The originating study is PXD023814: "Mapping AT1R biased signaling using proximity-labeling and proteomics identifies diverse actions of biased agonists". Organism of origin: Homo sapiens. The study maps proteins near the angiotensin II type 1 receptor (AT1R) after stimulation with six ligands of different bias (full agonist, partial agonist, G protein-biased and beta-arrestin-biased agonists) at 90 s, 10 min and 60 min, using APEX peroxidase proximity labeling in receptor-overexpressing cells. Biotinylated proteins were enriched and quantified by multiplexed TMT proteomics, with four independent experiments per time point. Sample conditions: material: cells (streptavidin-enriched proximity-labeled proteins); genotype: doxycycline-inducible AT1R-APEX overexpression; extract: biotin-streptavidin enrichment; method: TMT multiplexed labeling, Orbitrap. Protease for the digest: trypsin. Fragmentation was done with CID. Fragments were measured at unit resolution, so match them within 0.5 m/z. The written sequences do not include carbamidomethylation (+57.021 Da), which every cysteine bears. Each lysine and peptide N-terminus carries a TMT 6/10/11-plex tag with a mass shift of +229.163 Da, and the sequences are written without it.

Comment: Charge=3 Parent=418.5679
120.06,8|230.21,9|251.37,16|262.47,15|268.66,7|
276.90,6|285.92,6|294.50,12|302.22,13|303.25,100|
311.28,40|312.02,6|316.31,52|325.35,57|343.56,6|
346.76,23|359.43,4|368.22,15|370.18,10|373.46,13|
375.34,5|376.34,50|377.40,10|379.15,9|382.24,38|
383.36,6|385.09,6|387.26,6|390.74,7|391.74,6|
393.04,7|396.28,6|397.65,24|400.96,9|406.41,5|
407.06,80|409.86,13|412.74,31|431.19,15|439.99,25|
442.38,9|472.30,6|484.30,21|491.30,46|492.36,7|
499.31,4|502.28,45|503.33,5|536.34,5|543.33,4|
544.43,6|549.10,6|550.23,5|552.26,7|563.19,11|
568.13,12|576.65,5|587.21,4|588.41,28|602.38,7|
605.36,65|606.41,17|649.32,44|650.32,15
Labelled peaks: F immonium at 120.06 | y3++ at 303.25 | b4-H2O++ at 316.31 | b4++ at 325.35 | y1 at 376.34 | y1 isotope at 377.40 | b5++ at 382.24 | a2 at 387.26 | parent-H2O+++ at 412.74 | b6++ at 439.99 | y6++ or b3-H2O at 484.30 | y2 at 491.30 | y2 isotope at 492.36 | b3 at 502.28 | b3 isotope at 503.33 | y3 at 605.36 | y3 isotope at 606.41 | b4 at 649.32 | b4 isotope at 650.32
Matches:
- GQSFNDK, near certain, 98%
Modified residues: only the fixed ones; Precursor mass error: +0.1 ppm; Intensity explained: 55%; Source protein: Isoform 2 of Disks large homolog 1 (DLG1, Q12959-2); Measured neutral mass: 1252.682 Da; Order not fixed by the main ion series: G1-S3